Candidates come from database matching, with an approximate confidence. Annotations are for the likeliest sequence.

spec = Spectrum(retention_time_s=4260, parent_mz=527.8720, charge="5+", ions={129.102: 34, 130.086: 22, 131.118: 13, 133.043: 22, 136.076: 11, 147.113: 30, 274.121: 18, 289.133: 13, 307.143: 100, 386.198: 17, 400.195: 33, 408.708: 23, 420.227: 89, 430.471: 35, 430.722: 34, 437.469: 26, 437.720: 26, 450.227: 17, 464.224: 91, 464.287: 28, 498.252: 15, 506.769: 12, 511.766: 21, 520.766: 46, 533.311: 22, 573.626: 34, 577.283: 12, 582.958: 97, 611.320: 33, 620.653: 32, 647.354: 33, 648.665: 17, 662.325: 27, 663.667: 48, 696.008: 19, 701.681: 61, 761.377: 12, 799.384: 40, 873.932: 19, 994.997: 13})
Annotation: y1 +K = 147.11, y2 +C(+57.02) = 307.14, y3 +L = 420.23, y4 +L = 533.31, y5 +N = 647.35, b3 +(+57.02)-ADR = 400.20, b5 +VY = 662.33, b6 +H = 799.38, b7 2+ +Q = 464.22, b8 2+ +L = 520.77, b12 2+ = 761.38, b14 2+ +PQ = 873.93, b14 3+ = 582.96, b15 3+ +L = 620.65, b16 2+ +E = 995.00, b16 3+ = 663.67, b17 3+ +N = 701.68, y1-H2O = 129.10, y1-NH3 = 130.09, y2-H2O = 289.13, b8-H2O 2+ = 511.77, b9-H2O 2+ = 577.28, LC(+57.02) internal = 274.12, Imm-C(cam) = 133.04, Imm-Y = 136.08
Candidate peptides:
1. (+57.02)-ADRVYHQLMGHRPQLENLLC(+57.02)K | likely
Precursor neutral mass: 2634.324 Da

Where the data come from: Protease for the digest: trypsin. Measured on Orbitrap Exploris 480 (HCD).